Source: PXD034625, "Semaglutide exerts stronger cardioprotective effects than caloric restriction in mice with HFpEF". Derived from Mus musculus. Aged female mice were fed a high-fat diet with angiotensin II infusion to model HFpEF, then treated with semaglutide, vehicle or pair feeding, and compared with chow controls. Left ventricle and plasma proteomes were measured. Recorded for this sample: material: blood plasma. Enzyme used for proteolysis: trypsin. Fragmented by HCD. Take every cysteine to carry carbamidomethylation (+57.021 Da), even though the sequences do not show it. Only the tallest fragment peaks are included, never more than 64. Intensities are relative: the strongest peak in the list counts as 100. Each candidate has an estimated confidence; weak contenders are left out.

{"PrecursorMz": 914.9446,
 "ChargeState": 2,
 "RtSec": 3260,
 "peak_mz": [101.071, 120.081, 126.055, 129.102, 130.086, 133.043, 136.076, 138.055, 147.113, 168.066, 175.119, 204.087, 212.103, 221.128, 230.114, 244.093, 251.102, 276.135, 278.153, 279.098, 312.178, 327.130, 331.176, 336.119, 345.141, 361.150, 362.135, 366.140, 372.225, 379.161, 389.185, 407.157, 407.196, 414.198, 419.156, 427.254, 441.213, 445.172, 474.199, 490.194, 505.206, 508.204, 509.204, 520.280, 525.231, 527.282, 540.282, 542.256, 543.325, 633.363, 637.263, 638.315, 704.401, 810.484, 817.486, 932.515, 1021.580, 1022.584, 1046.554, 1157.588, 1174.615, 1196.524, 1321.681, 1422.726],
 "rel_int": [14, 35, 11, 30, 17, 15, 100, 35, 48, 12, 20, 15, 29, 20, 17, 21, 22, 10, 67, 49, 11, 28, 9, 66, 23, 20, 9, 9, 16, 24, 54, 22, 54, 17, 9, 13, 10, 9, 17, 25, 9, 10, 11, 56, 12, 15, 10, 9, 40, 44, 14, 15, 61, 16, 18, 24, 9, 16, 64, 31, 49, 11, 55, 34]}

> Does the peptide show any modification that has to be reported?
Yes, list deamidation on N2.

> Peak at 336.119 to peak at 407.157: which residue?
The observed gap, 71.038, agrees with the residue mass of alanine (A), 71.037.

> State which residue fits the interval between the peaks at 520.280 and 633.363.
Gap of 113.083 observed, consistent with residue mass 113.084 for leucine or isoleucine (L/I).

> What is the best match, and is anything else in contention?
YN[+0.9840]GATFQNDIALIEMK
ID confidence: 0.98
Lower-ranked matches: n/a

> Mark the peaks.
147.113 [y1+], 278.153 [y2+], 407.196 [y3+], 520.280 [y4+], 633.363 [y5+], 704.401 [y6+], 817.486 [y7+], 932.515 [y8+], 1046.554 [y9+], 1174.615 [y10+], 1321.681 [y11+], 1422.726 [y12+], 279.098 [b2+], 336.119 [b3+], 407.157 [b4+], 508.204 [b5+], 1196.524 [b11+], 129.102 [y1-H2O+], 130.086 [y1-NH3+], 389.185 [y3-H2O+], 1157.588 [y10-NH3+], 490.194 [b5-H2O+], 637.263 [b6-H2O+], 251.102 [a2+], 379.161 [a4+], 212.103 [int. GAT-H2O], 230.114 [int. GAT], 244.093 [int. N[+0.9840]GA], 276.135 [int. FQ], 345.141 [int. N[+0.9840]GAT], 414.198 [int. NDIA], 427.254 [int. ALIE], 505.206 [int. FQND], 101.071 [immonium Q], 120.081 [immonium F], 136.076 [immonium Y]